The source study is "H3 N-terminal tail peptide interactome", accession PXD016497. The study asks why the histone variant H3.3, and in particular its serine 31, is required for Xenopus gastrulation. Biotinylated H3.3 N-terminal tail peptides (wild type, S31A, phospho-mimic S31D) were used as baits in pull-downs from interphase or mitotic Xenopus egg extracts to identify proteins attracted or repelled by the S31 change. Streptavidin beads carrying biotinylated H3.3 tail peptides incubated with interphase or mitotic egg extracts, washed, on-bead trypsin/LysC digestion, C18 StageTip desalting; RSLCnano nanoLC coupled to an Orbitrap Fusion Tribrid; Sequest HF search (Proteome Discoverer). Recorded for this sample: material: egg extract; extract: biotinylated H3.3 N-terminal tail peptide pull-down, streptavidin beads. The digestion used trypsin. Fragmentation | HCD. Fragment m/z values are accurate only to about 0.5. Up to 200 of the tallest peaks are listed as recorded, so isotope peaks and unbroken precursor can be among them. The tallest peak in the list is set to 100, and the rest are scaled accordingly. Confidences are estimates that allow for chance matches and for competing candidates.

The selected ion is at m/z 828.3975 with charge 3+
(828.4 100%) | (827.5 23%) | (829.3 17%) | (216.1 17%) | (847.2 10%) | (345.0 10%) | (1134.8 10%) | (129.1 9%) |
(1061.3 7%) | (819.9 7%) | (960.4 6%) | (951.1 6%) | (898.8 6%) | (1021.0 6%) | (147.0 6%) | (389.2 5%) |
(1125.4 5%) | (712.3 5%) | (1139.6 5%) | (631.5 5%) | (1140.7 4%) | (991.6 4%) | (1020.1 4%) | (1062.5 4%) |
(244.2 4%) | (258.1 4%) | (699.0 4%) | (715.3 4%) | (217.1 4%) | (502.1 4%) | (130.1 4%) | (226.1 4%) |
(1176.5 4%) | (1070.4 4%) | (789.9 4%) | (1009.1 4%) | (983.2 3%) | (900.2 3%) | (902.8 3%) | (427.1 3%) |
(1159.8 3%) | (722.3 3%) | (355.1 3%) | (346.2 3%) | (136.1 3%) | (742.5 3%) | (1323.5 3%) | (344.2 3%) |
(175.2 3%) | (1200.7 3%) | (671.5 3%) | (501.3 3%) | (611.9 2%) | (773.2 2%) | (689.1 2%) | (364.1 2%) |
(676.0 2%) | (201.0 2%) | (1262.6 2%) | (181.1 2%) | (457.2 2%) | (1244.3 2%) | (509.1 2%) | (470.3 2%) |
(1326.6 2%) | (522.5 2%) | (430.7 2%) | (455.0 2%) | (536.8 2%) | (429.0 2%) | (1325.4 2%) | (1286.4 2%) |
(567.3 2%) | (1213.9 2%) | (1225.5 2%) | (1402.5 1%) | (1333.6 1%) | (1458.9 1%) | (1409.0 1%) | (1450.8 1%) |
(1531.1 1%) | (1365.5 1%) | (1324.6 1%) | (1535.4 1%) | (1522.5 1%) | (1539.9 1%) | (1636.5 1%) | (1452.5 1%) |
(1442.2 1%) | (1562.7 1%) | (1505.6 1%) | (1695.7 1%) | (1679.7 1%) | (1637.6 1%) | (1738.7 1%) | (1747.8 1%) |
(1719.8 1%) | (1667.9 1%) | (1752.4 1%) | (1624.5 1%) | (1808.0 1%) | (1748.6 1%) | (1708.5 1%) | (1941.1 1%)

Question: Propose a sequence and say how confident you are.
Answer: SQEVEDKSKEFDTLSEELNQK (99%)

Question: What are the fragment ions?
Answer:
| m/z | ion |
|---|---|
| 129.1 | y1-H2O |
| 147.0 | y1 |
| 216.1 | b2 |
| 258.1 | y2-NH3 |
| 345.0 | b3 |
| 389.2 | y3 |
| 427.1 | b4-NH3 |
| 502.1 | y4 |
| 699.0 | b18^3 |
| 847.2 | y7 |
| 898.8 | y15^2 |
| 960.4 | y8 |
| 991.6 | b17^2 |
| 1021.0 | y17^2 |
| 1061.3 | y9 |
| 1062.5 | y9 M+1 |
| 1070.4 | y18^2 |
| 1134.8 | y19^2 |
| 1176.5 | y10 |
| 1323.5 | y11 |
| 1324.6 | y11 M+1 |
| 1452.5 | y12 |
| 1505.6 | b13-H2O |
| 1562.7 | y13-H2O |
| 1667.9 | y14 |

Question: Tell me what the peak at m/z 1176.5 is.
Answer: At m/z 1176.5: y10, corresponding to the last 10 residues (DTLSEELNQK), charge 1+.

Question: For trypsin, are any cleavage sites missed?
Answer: 2 in total, after K7 and K9.

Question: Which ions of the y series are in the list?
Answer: y1, y3, y4, y7, y8, y9, y10, y11, y12, y14, y15, y17, y18 and y19.

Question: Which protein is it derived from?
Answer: Kinesin-like protein (kif5b.L, A0A1L8FVE2), residues 502 to 522.